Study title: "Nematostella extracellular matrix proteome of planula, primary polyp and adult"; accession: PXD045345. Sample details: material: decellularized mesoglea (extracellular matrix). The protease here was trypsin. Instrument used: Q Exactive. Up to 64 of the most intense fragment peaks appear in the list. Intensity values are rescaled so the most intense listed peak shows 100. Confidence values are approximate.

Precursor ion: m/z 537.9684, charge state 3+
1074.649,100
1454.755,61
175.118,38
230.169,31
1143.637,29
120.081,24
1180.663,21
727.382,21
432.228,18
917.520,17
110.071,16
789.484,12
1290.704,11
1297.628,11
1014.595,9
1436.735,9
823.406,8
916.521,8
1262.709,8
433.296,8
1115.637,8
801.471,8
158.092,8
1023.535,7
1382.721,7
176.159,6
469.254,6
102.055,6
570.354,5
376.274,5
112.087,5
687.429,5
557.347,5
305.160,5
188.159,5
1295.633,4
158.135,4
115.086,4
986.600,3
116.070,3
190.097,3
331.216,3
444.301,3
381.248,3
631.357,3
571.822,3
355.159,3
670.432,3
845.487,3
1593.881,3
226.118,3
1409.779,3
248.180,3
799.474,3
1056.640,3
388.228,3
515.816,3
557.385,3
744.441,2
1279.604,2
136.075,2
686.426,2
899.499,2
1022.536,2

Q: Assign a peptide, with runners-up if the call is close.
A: [+229.1629]-SDK[+229.1629]PQEFFR (confidence 0.99)

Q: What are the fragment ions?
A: y1 (175.12) | whole tag (230.17) | b6 (1143.64) | F immonium (120.08) | y7 (1180.66) | b2 (432.23) | b3 (789.48) | b7 (1290.70) | b5 (1014.60) | y6 (823.41) | a7 (1262.71) | a6 (1115.64) | y1-NH3 (158.09) | y3 (469.25) | E immonium (102.06) | R-NH3 immonium (112.09) | y2-NH3 (305.16) | a5 (986.60) | PQE internal (355.16)

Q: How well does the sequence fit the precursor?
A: Using the theoretical m/z of 537.9680, one obtains an error of +0.7 ppm.

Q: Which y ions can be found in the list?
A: y1, y3, y6 and y7.

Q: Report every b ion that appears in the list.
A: b2, b3, b5, b6 and b7.